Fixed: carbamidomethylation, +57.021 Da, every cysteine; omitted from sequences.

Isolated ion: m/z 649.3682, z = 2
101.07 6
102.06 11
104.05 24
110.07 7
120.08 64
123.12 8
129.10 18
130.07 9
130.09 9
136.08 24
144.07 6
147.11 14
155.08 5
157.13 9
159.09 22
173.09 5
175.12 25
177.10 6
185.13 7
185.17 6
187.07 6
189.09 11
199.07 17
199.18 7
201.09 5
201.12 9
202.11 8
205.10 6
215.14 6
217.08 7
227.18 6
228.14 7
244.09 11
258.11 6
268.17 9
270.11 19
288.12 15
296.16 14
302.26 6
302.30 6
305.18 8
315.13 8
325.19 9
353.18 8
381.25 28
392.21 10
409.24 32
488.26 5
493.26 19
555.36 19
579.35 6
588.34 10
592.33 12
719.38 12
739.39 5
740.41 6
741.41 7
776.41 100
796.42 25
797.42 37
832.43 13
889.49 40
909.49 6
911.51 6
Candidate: [-17.0265]-QALLLGMTNVVR, 0.99
Elemental formula: C57H100N16O16S
Calculated monoisotopic mass: 1296.7224 Da
Mass error: -0.4 ppm
Intensity explained: 36%
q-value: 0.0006
Protein match: VPS37 C-terminal domain-containing protein (Esi_0125_0048, D7FJ10)
Protein positions: 239-250
Species: Ectocarpus siliculosus
Precursor neutral mass: 1296.722 Da
Interpreted peaks: 175.12 -> y1, 588.34 -> y5, 719.38 -> y6, 776.41 -> y7, 889.49 -> y8, 296.16 -> b3, 409.24 -> b4, 579.35 -> b6, 392.21 -> b4-NH3, 155.08 -> a2, 268.17 -> a3, 381.25 -> a4, 101.07 -> Q immonium, 104.05 -> M immonium

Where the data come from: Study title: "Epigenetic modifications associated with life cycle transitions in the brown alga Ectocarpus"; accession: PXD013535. The sample was prepared from Ectocarpus siliculosus. Sample details: strain: Ec32; material: histones from isolated nuclei; extract: acid-extracted histones, SDS-PAGE gel band, protease digest. The peptides result from digestion with trypsin. Data were collected with HCD fragmentation on Q Exactive HF-X.